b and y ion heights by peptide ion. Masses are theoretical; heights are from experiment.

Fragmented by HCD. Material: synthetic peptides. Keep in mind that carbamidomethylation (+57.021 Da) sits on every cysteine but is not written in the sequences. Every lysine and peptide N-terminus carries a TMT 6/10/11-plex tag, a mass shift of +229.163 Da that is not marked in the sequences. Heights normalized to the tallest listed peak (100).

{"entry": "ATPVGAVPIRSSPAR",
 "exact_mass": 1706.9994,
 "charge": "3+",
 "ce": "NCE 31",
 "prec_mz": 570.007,
 "peak_list": [[175.119, 100, "y1"], [653.883, 100, "y13++"], [655.398, 50, "b5"], [726.435, 100, "b6"], [767.451, 100, "b14++"]]}

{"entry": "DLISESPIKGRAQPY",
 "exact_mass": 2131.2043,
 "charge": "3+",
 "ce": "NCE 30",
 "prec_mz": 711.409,
 "peak_list": [[182.081, 7, "y1"], [279.134, 100, "y2"], [345.197, 55, "b1"], [407.193, 2, "y3"], [458.281, 35, "b2"], [524.809, 6, "y7++"], [571.365, 31, "b3"], [629.877, 39, "y9++"], [634.331, 4, "y5"], [658.397, 13, "b4"], [673.393, 98, "y10++"], [691.352, 13, "y6"], [721.437, 26, "b9++"], [737.914, 8, "y11++"], [781.430, 31, "y12++"], [787.440, 35, "b5"], [837.972, 17, "y13++"], [863.517, 5, "b12++"], [874.472, 17, "b6"], [894.514, 22, "y14++"], [927.546, 12, "b13++"], [1048.610, 5, "y7"], [1258.747, 4, "y9"]]}

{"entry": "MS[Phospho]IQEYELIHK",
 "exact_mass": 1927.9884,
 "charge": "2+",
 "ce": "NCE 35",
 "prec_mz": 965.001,
 "peak_list": [[361.211, 31, "b1"], [376.276, 72, "y1"], [513.335, 100, "y2"], [528.209, 5, "b2"], [626.419, 23, "y3"], [739.503, 17, "y4"], [769.352, 4, "b4"], [868.545, 11, "y5"], [898.394, 3, "b5"], [1031.609, 16, "y6"], [1160.651, 10, "y7"], [1190.500, 6, "b7"], [1288.710, 8, "y8"], [1303.584, 3, "b8"], [1401.794, 7, "y9"], [1416.668, 3, "b9"]]}

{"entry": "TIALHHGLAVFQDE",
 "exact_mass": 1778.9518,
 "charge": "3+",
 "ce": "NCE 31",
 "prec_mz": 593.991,
 "peak_list": [[148.060, 16, "y1"], [263.087, 28, "y2"], [451.774, 7, "b6++"], [480.285, 12, "b7++"], [515.339, 2, "b3"], [536.827, 25, "b8++"], [538.214, 2, "y4"], [572.345, 84, "b9++"], [621.880, 100, "b10++"], [628.423, 3, "b4"], [695.414, 29, "b11++"], [759.443, 17, "b12++"], [765.482, 8, "b5"], [816.957, 10, "b13++"], [902.541, 2, "b6"]]}

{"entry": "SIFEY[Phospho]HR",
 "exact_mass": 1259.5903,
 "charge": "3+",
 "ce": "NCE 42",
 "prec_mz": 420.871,
 "peak_list": [[156.593, 12, "y2++"], [175.119, 44, "y1"], [278.107, 3, "y3++"], [312.178, 16, "y2"], [317.202, 100, "b1"], [430.286, 48, "b2"], [555.208, 17, "y3"], [577.355, 9, "b3"], [684.250, 11, "y4"], [706.397, 3, "b4"], [831.319, 4, "y5"]]}

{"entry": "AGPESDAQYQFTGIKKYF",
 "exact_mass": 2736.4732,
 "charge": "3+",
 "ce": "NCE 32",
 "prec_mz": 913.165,
 "peak_list": [[301.207, 62, "b1"], [358.229, 30, "b2"], [522.336, 16, "y4++"], [584.324, 34, "b4"], [607.389, 44, "y6++"], [657.913, 41, "y7++"], [671.356, 13, "b5"], [686.407, 13, "y3"], [731.447, 46, "y8++"], [786.383, 100, "b6"], [795.476, 30, "y9++"], [857.420, 39, "b7"], [877.008, 35, "y10++"], [976.556, 90, "y12++"], [985.479, 59, "b8"], [1026.544, 25, "b15++"], [1043.665, 26, "y4"], [1077.585, 13, "y14++"], [1148.542, 13, "b9"], [1190.633, 17, "y16++"], [1213.771, 20, "y6"], [1219.144, 21, "y17++"], [1314.819, 16, "y7"]]}

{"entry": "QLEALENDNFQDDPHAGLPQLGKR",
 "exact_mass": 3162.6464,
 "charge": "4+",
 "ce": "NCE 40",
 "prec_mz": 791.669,
 "peak_list": [[120.081, 29, "F immonium"], [175.119, 11, "y1"], [351.745, 1, "y4++"], [358.229, 42, "b1"], [435.937, 11, "y10+++"], [464.301, 22, "y6++"], [468.288, 3, "y11+++"], [471.313, 29, "b2"], [520.843, 4, "y7++"], [532.377, 1, "y2"], [549.353, 25, "y8++"], [584.872, 51, "y9++"], [589.398, 6, "y3"], [600.355, 84, "b3"], [653.401, 24, "y10++"], [671.393, 100, "b4"], [701.928, 53, "y11++"], [759.441, 2, "y12++"], [784.477, 45, "b5"], [816.955, 2, "y13++"], [830.541, 2, "y5"], [913.519, 25, "b6"], [927.594, 45, "y6"], [1027.562, 5, "b7"], [1040.678, 4, "y7"], [1097.699, 21, "y8"], [1142.589, 11, "b8"], [1168.736, 24, "y9"], [1256.632, 6, "b9"], [1305.795, 4, "y10"], [1402.848, 5, "y11"]]}

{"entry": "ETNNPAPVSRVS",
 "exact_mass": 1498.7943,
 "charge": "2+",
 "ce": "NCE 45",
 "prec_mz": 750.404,
 "peak_list": [[106.050, 1, "y1"], [205.118, 3, "y2"], [359.213, 46, "b1"], [361.219, 6, "y3"], [448.251, 5, "y4"], [460.260, 20, "b2"], [547.320, 4, "y5"], [574.303, 41, "b3"], [644.373, 21, "y6"], [648.349, 13, "b10++"], [688.346, 100, "b4"], [715.410, 5, "y7"], [785.399, 14, "b5"], [812.462, 34, "y8"], [856.436, 30, "b6"], [926.505, 5, "y9"], [1040.548, 6, "y10"], [1052.557, 3, "b8"], [1141.596, 10, "y11"]]}

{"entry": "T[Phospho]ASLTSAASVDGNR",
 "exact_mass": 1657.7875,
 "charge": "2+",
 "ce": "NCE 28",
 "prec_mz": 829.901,
 "peak_list": [[175.119, 10, "y1"], [289.162, 1, "y2"], [346.183, 100, "y3"], [411.184, 32, "b1"], [461.210, 7, "y4"], [482.221, 9, "b2"], [560.279, 3, "y5"], [569.253, 5, "b3"], [647.311, 6, "y6"], [682.337, 5, "b4"], [718.348, 8, "y7"], [789.385, 16, "y8"], [876.417, 13, "y9"], [941.454, 3, "b7"], [977.465, 15, "y10"], [1012.491, 4, "b8"], [1090.549, 9, "y11"], [1177.581, 15, "y12"], [1248.618, 26, "y13"], [1313.619, 17, "b11"]]}